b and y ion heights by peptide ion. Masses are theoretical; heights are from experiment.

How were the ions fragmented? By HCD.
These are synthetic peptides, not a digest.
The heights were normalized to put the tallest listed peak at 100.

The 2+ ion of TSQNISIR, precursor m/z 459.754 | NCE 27
175.119: 16 y1
189.087: 30 b2
244.663: 2 y4^2+
288.203: 11 y2
317.146: 3 b3
365.714: 16 y6^2+
375.235: 80 y3
409.230: 11 y7^2+
431.188: 8 b4
488.319: 34 y4
544.273: 5 b5
602.362: 100 y5
631.305: 1 b6
730.421: 83 y6
817.453: 19 y7

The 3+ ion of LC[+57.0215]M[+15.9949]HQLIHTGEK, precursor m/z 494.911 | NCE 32
147.113: 36 y1
274.122: 38 b2
276.155: 7 y2
279.612: 2 b4^2+
286.145: 29 y5^2+
333.177: 30 y3
342.687: 9 y6^2+
343.641: 24 b5^2+
399.229: 4 y7^2+
400.183: 10 b6^2+
421.157: 3 b3
434.225: 84 y4
463.259: 6 y8^2+
525.255: 10 b8^2+
531.788: 75 y9^2+
558.216: 12 b4
571.283: 100 y5
575.778: 2 b9^2+
604.289: 6 b10^2+
605.306: 56 y10^2+
668.810: 18 b11^2+
684.367: 43 y6
685.321: 92 y11^2+
686.275: 37 b5
797.452: 40 y7
799.359: 40 b6
912.443: 17 b7
925.510: 34 y8
1062.569: 19 y9

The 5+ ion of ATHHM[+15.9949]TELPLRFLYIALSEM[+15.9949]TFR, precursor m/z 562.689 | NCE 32
173.092: 2 b2
175.119: 11 y1
212.121: 1 y3^2+
285.639: 4 y4^2+
297.626: 1 b5^2+
310.151: 4 b3
322.187: 16 y2
348.150: 2 b6^2+
350.160: 2 y5^2+
393.676: 6 y6^2+
412.671: 12 b7^2+
423.235: 30 y3
435.224: 1 b11^3+
447.210: 5 b4
450.218: 2 y7^2+
469.213: 10 b8^2+
484.247: 7 b12^3+
521.942: 17 b13^3+
570.270: 34 y4
576.296: 9 b14^3+
594.245: 2 b5
652.332: 4 b11^2+
699.313: 15 y5
725.867: 12 b12^2+
782.409: 59 b13^2+
786.345: 33 y6
824.336: 6 b7
831.937: 9 y13^2+
863.940: 100 b14^2+
888.479: 7 y14^2+
899.429: 5 y7
920.482: 38 b15^2+
937.420: 6 b8
956.001: 20 b16^2+
970.466: 2 y8

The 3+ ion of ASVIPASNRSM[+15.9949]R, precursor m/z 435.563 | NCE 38
159.076: 26 b2
175.119: 37 y1
258.145: 22 b3
283.147: 4 y4^2+
340.169: 2 y5^2+
383.685: 6 y6^2+
419.203: 21 y7^2+
467.730: 81 y8^2+
492.267: 100 b10^2+
524.272: 17 y9^2+
573.806: 6 y10^2+
617.322: 7 y11^2+
934.452: 2 y8

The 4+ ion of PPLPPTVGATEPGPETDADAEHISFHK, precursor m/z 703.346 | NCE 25
518.272: 2 y4
532.914: 6 y14^3+
584.273: 75 y16^3+
603.350: 4 b6
627.287: 1 y17^3+
685.820: 1 y12^2+
702.419: 5 b7
759.440: 5 b8
798.868: 9 y14^2+
827.379: 9 y15^2+
830.477: 10 b9
875.905: 100 y16^2+
931.525: 2 b10
940.427: 2 y17^2+
968.495: 2 y8
1060.567: 24 b11

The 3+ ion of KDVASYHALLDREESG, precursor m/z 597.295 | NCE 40
163.071: 10 y2
244.129: 13 b2
343.198: 6 b3
401.198: 22 b7^2+
436.717: 7 b8^2+
501.267: 5 b5
563.778: 21 y10^2+
577.258: 48 y5
645.310: 6 y11^2+
664.330: 35 b6
692.285: 29 y6
805.369: 58 y7
918.453: 80 y8
989.490: 100 y9
1126.549: 24 y10

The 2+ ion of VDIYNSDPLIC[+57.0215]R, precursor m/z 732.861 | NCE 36
175.119: 6 y1
215.103: 12 b2
328.187: 8 b3
335.150: 9 y2
448.234: 4 y3
561.318: 1 y4
605.293: 1 b5
658.370: 100 y5
692.325: 1 b6
773.397: 6 y6
860.429: 10 y7
974.472: 17 y8
1137.536: 14 y9
1250.620: 1 y10
1365.647: 1 y11

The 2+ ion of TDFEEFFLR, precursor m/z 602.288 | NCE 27
175.119: 14 y1
217.082: 76 b2
288.203: 12 y2
364.150: 20 b3
420.716: 1 y6^2+
435.271: 27 y3
493.193: 11 b4
494.250: 22 y7^2+
551.764: 1 y8^2+
582.340: 56 y4
622.235: 6 b5
711.382: 97 y5
769.304: 2 b6
840.425: 82 y6
916.372: 1 b7
987.493: 100 y7
1029.456: 1 b8
1102.520: 15 y8

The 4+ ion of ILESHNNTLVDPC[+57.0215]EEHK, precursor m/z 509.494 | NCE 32
147.113: 10 y1
227.175: 29 b2
284.172: 14 y2
351.647: 1 y5^2+
376.178: 8 y9^3+
400.174: 98 y6^2+
413.214: 4 y3
455.225: 8 b8^2+
457.687: 15 y7^2+
507.221: 5 y8^2+
511.767: 1 b9^2+
531.576: 1 y13^3+
542.257: 9 y4
563.763: 2 y9^2+
641.295: 1 y16^3+
702.288: 19 y5
796.860: 1 y13^2+
799.340: 100 y6
808.395: 1 b7
909.442: 19 b8
914.367: 40 y7
1013.436: 22 y8
1022.527: 1 b9
1126.520: 3 y9

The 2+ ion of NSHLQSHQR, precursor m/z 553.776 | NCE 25
175.119: 15 y1
202.082: 4 b2
303.178: 6 y2
339.141: 18 b3
440.236: 6 y3
452.225: 5 b4
453.239: 100 y7^2+
496.755: 16 y8^2+
527.268: 23 y4
580.284: 14 b5
655.327: 29 y5
768.411: 31 y6

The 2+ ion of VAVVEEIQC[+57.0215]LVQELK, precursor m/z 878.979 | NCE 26
147.113: 21 y1
171.113: 54 b2
260.197: 23 y2
270.181: 100 b3
369.250: 21 b4
389.239: 24 y3
498.292: 13 b5
517.298: 50 y4
616.366: 31 y5
627.335: 32 b6
694.858: 2 y11^2+
729.451: 14 y6
740.419: 15 b7
744.392: 5 y12^2+
868.477: 6 b8
889.481: 46 y7
1017.540: 60 y8
1028.508: 9 b9
1130.624: 36 y9
1141.592: 7 b10
1240.661: 4 b11
1259.666: 36 y10
1388.709: 43 y11
1487.777: 17 y12

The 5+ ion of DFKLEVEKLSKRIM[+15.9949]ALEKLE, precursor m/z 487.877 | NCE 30
148.060: 33 y1
261.145: 19 y2
263.103: 11 b2
316.187: 4 y5^2+
317.166: 9 b5^2+
389.239: 18 y3
391.198: 5 b3
416.244: 5 y10^3+
445.255: 25 y11^3+
482.950: 13 y12^3+
504.282: 15 b4
518.282: 96 y4
525.648: 23 y13^3+
559.816: 13 y9^2+
568.662: 58 y14^3+
578.659: 12 b14^3+
601.685: 100 y15^3+
602.338: 91 b15^3+
623.863: 7 y10^2+
631.366: 10 y5
633.324: 24 b5
640.033: 4 b16^3+
644.699: 53 y16^3+
667.379: 21 y11^2+
682.394: 42 y17^3+
683.047: 32 b17^3+
702.403: 3 y6
723.921: 13 y12^2+
725.092: 7 y18^3+
787.969: 4 y13^2+